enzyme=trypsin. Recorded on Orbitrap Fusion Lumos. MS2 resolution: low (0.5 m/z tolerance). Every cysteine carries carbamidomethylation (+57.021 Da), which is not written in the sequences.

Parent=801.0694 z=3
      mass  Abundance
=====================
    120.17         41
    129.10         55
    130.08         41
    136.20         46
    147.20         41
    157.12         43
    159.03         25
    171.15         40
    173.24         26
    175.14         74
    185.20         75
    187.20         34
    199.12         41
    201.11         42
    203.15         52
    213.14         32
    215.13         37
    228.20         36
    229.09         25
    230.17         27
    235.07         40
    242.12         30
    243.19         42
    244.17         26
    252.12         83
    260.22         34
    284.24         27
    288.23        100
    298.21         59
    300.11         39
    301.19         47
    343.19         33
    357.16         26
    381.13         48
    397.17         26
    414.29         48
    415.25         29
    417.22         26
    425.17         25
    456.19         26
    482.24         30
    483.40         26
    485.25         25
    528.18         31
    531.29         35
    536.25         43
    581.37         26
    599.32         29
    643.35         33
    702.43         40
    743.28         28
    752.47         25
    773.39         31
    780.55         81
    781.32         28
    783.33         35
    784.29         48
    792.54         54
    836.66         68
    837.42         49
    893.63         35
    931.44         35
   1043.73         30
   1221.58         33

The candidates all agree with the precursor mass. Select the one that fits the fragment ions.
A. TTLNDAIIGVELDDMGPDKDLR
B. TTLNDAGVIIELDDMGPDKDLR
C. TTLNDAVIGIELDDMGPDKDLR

Pick A, TTLNDAIIGVELDDMGPDKDLR. The counts of b and y ions that match are 12 for A, 10 for B and 10 for C.

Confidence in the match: 99%
Peak identities:
y1-H2O	157.12
y1	175.14
b2	203.15
y2	288.23
y4	531.29
y10++	581.37
b6-NH3	599.32
y12++	702.43
y6	743.28
y14++	780.55
b15-H2O++	792.54
y16++	893.63
y8	931.44
y19++	1043.73